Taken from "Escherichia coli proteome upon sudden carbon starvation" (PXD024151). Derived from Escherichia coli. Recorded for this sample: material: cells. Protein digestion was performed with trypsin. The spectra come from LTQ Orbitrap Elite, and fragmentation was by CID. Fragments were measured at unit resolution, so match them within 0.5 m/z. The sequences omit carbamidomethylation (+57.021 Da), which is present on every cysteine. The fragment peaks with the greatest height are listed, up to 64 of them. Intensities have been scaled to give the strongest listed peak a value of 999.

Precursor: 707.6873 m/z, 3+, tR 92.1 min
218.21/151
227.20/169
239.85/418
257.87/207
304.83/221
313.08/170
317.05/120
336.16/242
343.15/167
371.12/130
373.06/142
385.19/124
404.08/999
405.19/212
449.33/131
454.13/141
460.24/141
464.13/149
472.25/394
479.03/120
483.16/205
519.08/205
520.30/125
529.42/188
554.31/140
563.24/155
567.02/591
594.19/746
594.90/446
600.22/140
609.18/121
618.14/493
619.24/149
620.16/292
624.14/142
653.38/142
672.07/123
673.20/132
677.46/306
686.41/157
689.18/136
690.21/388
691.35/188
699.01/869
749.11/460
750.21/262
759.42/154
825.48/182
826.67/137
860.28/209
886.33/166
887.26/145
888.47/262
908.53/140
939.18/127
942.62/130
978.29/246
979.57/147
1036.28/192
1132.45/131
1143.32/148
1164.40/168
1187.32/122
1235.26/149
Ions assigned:
y4	404.08
y6	618.14
y7	749.11
b2-H2O	239.85
b4	472.25
y7 isotope	750.21
b9	978.29
y4 isotope	405.19
b2	257.87
y5	519.08
y16(2+)	825.48
b11	1164.40
y8	886.33
y11-H2O(2+)	563.24
y6 isotope	619.24
y11	1143.32
b8(2+) or b4-H2O	454.13
b3	371.12
b5 or b12-H2O(2+)	609.18
y9(2+)	479.03
Matches:
1. (ac)-SQLTHINAAGEAHMVDVSAK, 99%
Monoisotopic mass: 2120.0321 Da | Error: +3.8 ppm | Bond coverage: 10 of 19 | From protein: Cyclic pyranopterin monophosphate synthase (moaC, P0A740) | Residues: 2-21 | Taxon: Escherichia coli | Observed mass: 2120.040 Da | Order taken from the database: S1-Q2, H5-A9, G10-E11, V17-K20